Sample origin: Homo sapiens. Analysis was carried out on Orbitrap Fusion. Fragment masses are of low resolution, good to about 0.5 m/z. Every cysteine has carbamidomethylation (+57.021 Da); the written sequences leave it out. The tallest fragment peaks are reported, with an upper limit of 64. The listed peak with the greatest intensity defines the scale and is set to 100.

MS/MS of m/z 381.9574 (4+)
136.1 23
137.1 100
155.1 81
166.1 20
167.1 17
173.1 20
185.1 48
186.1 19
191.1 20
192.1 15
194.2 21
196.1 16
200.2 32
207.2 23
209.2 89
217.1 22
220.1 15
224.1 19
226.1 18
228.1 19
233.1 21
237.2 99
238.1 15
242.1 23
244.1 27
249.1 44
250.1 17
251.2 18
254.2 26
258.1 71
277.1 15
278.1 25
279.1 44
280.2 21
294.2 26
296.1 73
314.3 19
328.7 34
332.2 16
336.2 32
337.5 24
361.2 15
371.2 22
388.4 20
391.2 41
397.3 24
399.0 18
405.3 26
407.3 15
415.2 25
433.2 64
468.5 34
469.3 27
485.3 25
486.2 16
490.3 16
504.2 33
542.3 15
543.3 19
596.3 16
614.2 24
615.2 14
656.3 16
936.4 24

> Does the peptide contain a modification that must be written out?
Yes. Present: a heavy SILAC label on R2 and a heavy SILAC label on K13.

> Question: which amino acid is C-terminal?
K (lysine).

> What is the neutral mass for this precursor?
Multiplying (m/z − 1.00728) by 4 gives a neutral mass of 1523.800 Da.

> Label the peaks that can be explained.
137.1 is y1-H2O, 237.2 is y2-NH3, 155.1 is y1, 296.1 is b2, 433.2 is b3, 279.1 is b2-NH3, 391.2 is y3, 328.7 is b6-H2O^2, 468.5 is b8^2, 254.2 is y2, 294.2 is b5^2, 415.2 is b3-H2O, 278.1 is b2-H2O, 936.4 is b8, 217.1 is b3^2, 490.3 is y4, 196.1 is y3^2, 656.3 is b6-H2O

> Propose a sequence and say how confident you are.
ER(+10)HPGSFDVVHVK(+8), high

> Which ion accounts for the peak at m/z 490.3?
Identity of m/z 490.3: y4 - the last 4 residues (VHVK), charge 1+.

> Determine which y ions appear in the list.
y1, y2, y3 and y4.

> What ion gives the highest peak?
That's y1-H2O at m/z 137.1, in other words the last residue (K), charge 1+ after loss of water.

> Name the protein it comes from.
Small ribosomal subunit protein eS4, X isoform (RPS4X, P62701), residues 199 to 211; it is shared, with other genes numbering 1.